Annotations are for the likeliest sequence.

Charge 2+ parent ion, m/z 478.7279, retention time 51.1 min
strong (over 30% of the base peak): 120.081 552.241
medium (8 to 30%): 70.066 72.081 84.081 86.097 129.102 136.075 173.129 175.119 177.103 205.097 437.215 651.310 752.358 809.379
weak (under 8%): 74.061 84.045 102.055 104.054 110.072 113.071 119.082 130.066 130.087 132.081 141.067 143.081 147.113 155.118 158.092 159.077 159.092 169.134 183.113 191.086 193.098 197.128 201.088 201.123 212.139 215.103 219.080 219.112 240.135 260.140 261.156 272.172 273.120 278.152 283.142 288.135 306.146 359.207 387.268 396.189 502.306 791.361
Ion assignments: y1 175.119, y3 437.215, y4 552.241, y5 651.310, y6 752.358, y7 809.379, b2 205.097, b3 306.146, y1-NH3 158.092, y2-NH3 273.120, y7-H2O 791.361, y7-H2O(2+) 396.189, b3-H2O 288.135, a2 177.103, a3 278.152, GT-H2O internal 141.067, GT internal 159.077, TV-CO internal 173.129, TV-H2O internal 183.113, TV internal 201.123, VD internal 215.103, imm. V 72.081, imm. T 74.061, imm. F 120.081
Peptide: FGTVDFDR (99%)
Modifications: none
Calculated mass: 955.4399 Da
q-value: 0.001
From protein: Fibrinogen C-terminal domain-containing protein (DPMN_003183, A0A9D4MND7)
Position in protein: 139-146
Residues the ladder does not order: F6-D7

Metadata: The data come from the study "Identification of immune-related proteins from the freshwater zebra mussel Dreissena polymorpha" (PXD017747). Origin (species): Dreissena polymorpha. For digestion, trypsin was used. MS used: Q Exactive HF.